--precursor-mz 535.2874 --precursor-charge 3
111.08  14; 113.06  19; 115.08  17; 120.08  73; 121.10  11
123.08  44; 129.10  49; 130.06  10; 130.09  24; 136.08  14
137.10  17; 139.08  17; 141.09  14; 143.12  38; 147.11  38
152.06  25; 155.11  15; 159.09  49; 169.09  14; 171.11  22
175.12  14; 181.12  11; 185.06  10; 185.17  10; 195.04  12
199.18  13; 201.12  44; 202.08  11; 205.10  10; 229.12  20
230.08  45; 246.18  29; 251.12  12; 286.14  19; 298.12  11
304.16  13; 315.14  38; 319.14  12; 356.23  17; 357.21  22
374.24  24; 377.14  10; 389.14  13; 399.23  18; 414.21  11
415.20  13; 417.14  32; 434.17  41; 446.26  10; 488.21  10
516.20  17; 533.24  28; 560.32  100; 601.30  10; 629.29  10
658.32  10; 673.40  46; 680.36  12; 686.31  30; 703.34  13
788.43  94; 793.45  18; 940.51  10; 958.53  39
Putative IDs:
  DNFGVLGLDLWQVK	99%
Monoisotopic mass: 1602.8406 Da
Mass error: -0.1 ppm
Cleavages seen: 12 of 13
Protein: Calreticulin (CALR, P27797)
Position in protein: 309-322
Peak identities:
560.32 → y4
788.43 → y6
120.08 → imm(F)
129.10 → y1-H2O
159.09 → imm(W)
673.40 → y5
230.08 → b2
201.12 → int(LD-CO)
434.17 → b4
958.53 → y8
147.11 → y1
315.14 → int(WQ)
143.12 → int(LG-CO)
417.14 → b4-NH3
686.31 → b7-NH3
246.18 → y2
533.24 → b5
374.24 → y3
130.09 → y1-NH3
171.11 → int(LG)
357.21 → y3-NH3
229.12 → int(LD)
286.14 → int(GLD)
399.23 → int(LGLD)
356.23 → y3-H2O
516.20 → b5-NH3
415.20 → int(DLW)
703.34 → b7
304.16 → int(FGV)
319.14 → int(NFG)
414.21 → int(WQV)
202.08 → a2
205.10 → int(FG)
377.14 → b3
629.29 → b6-NH3

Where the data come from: Sample from Homo sapiens. Sample conditions: material: lung tissue; clinical group: adjacent non-malignant lung tissue; method: nanoLC-MS/MS, Q Exactive Plus, data-dependent, label-free. MS/MS fragmentation: HCD.